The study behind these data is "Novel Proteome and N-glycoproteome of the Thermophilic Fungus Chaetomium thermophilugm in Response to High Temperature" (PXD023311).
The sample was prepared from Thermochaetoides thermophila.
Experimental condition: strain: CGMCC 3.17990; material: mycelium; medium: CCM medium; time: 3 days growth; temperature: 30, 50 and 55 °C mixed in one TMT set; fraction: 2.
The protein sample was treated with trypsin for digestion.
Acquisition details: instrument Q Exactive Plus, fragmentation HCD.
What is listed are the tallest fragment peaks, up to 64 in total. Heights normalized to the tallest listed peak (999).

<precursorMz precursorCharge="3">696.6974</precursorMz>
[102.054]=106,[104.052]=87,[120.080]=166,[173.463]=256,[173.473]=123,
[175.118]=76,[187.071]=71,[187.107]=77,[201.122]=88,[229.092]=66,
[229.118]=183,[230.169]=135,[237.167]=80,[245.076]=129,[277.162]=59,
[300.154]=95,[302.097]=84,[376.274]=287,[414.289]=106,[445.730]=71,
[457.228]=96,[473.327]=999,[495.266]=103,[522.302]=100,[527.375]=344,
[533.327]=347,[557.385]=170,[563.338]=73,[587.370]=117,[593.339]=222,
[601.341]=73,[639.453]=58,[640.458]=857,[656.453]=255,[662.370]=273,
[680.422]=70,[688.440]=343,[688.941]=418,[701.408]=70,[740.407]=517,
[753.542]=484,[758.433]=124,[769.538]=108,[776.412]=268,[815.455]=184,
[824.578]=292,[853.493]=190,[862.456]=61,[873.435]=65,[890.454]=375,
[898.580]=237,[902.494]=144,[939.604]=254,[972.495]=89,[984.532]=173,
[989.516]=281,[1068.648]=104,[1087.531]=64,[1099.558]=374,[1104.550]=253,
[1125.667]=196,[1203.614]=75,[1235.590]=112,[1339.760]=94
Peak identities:
- imm(E), 102.054
- imm(M), 104.052
- imm(F), 120.080
- y1, 175.118
- tag ion, 230.169
- y4, 522.302
- b3, 533.327
- y5, 593.339
- b4, 662.370
- y6, 740.407
- b5, 776.412
- y7, 853.493
- a6, 862.456
- b6-NH3, 873.435
- b6, 890.454
- b7-NH3, 972.495
- y8, 984.532
- b7, 989.516
- b8-NH3, 1087.531
- y9, 1099.558
- b8, 1104.550
- b9, 1235.590
Proposed sequence: (tmt)-FGVENNVDMIFASFIR - near certain, 99%
Precursor mass error: -0.4 ppm
Explained intensity: 35%
Cleavages seen: 11 of 15
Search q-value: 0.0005
From protein: Pyruvate kinase (CTHT_0017880, G0S2N6)
Neutral mass: 2087.070 Da